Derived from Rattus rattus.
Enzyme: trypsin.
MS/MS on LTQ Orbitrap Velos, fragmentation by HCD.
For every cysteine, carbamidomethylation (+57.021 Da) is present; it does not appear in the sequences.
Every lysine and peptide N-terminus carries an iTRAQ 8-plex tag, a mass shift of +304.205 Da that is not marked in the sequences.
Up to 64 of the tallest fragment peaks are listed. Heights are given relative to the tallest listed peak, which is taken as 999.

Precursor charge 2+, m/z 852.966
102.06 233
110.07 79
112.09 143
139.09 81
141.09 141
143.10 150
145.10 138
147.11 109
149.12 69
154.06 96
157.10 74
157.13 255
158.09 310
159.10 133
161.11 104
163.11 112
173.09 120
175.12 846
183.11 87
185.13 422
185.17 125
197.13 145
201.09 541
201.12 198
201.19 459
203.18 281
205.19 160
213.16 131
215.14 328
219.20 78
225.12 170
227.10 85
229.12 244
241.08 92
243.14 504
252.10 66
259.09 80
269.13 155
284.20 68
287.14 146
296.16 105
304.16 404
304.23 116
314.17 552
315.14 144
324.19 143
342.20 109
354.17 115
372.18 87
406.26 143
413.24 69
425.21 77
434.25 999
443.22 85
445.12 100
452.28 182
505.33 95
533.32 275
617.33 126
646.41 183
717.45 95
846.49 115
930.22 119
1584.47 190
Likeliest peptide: EVLAELEALEER
Reliability: high
Chemical formula: C67[13C]7H125N18[15N]O26 | Monoisotopic mass: 1703.9248 Da | Intensity explained: 42% | Bonds covered: 8 of 11 | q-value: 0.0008 | Neutral mass: 1703.917 Da | Stretches of unproven order: L6-E7, A8-E10
Annotation:
102.06 233 E immonium
110.07 79 ?
112.09 143 R-NH3 immonium
139.09 81 ?
141.09 141 ?
143.10 150 ?
145.10 138 ?
147.11 109 ?
149.12 69 ?
154.06 96 ?
157.10 74 ?
157.13 255 ?
158.09 310 y1-NH3+
159.10 133 ?
161.11 104 ?
163.11 112 ?
173.09 120 ?
175.12 846 y1+
183.11 87 ?
185.13 422 ?
185.17 125 ?
197.13 145 ?
201.09 541 ?
201.12 198 ?
201.19 459 ?
203.18 281 ?
205.19 160 ?
213.16 131 ?
215.14 328 ?
219.20 78 ?
225.12 170 ?
227.10 85 ?
229.12 244 ?
241.08 92 ?
243.14 504 ?
252.10 66 ?
259.09 80 ?
269.13 155 ?
284.20 68 int(VLA)
287.14 146 y2-NH3+
296.16 105 int(LAE-H2O)
304.16 404 y2+
304.23 116 ?
314.17 552 int(LAE)
315.14 144 ?
324.19 143 ?
342.20 109 ?
354.17 115 int(ELE-H2O)
372.18 87 int(ELE)
406.26 143 a1+
413.24 69 int(VLAE)
425.21 77 ?
434.25 999 b1+
443.22 85 int(AELE)
445.12 100 ?
452.28 182 ?
505.33 95 a2+
533.32 275 b2+
617.33 126 y5+
646.41 183 b3+
717.45 95 b4+
846.49 115 b5+
930.22 119 ?
1584.47 190 ?